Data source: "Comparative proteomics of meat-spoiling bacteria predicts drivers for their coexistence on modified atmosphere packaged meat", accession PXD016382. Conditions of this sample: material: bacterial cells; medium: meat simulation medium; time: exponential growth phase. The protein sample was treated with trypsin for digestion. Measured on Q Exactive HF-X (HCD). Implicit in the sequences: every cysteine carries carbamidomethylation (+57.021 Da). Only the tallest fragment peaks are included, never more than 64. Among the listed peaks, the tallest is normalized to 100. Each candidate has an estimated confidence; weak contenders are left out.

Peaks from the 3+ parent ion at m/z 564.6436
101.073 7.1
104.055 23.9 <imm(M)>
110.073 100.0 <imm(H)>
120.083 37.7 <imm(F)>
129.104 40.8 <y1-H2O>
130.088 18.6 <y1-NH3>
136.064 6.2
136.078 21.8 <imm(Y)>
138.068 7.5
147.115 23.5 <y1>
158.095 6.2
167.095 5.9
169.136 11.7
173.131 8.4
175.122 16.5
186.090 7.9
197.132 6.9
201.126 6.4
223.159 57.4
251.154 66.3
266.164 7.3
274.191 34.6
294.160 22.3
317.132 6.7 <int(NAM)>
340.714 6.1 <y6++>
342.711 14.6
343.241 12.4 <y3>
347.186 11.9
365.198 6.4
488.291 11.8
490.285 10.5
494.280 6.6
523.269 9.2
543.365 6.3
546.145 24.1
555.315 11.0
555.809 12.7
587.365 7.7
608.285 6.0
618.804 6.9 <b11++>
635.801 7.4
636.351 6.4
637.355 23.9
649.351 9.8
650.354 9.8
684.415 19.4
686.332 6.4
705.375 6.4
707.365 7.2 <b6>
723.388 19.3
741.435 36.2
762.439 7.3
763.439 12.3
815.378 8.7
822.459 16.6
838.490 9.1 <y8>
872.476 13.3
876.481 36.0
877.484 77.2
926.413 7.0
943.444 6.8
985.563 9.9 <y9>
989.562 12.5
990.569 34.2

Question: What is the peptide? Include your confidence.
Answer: KNAMYVFSAHSLPVK, secure, 99%
Further peaks fit a co-eluting peptide: TVGHVTQVMGPVVDVR/3 at m/z 565.31, with 175.122 y1; 201.126 b2; 274.191 y2; 488.291 y4; 494.280 b5; 684.415 y6; 723.388 b7; 741.435 y7; 822.459 b8; 872.476 y8